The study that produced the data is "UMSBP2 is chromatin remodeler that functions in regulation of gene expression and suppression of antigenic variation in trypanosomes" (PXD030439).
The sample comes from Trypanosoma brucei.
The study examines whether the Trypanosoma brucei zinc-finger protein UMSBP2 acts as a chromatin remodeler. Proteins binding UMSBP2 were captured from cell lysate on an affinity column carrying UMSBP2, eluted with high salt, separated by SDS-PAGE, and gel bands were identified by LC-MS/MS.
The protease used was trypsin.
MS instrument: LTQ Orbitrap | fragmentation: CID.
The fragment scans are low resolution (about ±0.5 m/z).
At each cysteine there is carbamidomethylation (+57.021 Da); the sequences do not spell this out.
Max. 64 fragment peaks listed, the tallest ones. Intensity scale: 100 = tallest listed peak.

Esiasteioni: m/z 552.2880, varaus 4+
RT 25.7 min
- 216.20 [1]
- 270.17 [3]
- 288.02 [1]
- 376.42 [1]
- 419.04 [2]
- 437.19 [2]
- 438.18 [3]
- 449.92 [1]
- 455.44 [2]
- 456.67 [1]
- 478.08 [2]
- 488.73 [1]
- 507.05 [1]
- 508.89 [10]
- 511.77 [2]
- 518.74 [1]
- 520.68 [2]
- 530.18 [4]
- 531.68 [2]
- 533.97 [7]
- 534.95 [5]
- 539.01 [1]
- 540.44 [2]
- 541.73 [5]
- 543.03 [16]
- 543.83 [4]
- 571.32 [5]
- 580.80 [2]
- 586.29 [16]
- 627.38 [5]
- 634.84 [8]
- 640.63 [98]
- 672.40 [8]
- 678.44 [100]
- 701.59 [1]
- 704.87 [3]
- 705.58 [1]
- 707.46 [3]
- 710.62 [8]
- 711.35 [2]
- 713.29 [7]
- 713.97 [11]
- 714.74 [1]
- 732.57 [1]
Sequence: SSIYDSKATLQNNLPNERR (very strong)
Mods: none; Theoretical neutral mass: 2205.1138 Da; Precursor error: +4.1 ppm; Protein match: Glyceraldehyde-3-phosphate dehydrogenase, glycosomal (P22512); Location: 307-325; Order not fixed by the main ion series: S1-I3, D5-K7, A8-T9, Q11-R19
Peak assignments:
270.17 b3-H2O
533.97 b10(2+)
586.29 y15(3+)
627.38 y10(2+)
640.63 y16(3+)
713.29 y12(2+)